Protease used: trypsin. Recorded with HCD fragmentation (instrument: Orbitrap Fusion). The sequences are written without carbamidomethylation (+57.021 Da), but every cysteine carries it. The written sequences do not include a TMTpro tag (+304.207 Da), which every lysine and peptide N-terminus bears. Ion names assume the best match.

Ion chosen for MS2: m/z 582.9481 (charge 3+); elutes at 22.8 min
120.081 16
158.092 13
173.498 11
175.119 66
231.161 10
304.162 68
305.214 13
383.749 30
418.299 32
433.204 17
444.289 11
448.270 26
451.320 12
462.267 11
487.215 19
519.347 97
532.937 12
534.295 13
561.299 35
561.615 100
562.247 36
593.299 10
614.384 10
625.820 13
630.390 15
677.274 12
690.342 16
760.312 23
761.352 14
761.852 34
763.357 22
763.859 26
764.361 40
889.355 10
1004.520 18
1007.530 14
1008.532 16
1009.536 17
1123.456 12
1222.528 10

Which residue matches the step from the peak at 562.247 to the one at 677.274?
The interval measures 115.027 and matches aspartate (D), residue mass 115.027.

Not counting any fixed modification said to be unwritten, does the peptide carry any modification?
The answer is yes: oxidation on M6.

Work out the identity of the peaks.
561.615: prec-CH4SO^3
304.162: y2
175.119: y1
562.247: y4
760.312: y6-CH4SO
433.204: y3
120.081: immonium F
630.390: b3-NH3
305.214: intact tag
158.092: y1-NH3
1123.456: y9-CH4SO
677.274: y5
462.267: b5^2
889.355: y7-CH4SO
231.161: b1^2
1222.528: y10-CH4SO
593.299: b7^2

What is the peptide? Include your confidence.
{"RVSFEM[Oxidation]DEEER": "firm, 99%"}

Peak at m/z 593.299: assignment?
The peak at m/z 593.299 is b7^2: the first 7 residues (RVSFEMD), charge 2+.

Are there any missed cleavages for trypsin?
Yes, 1; the enzyme did not cut after R1.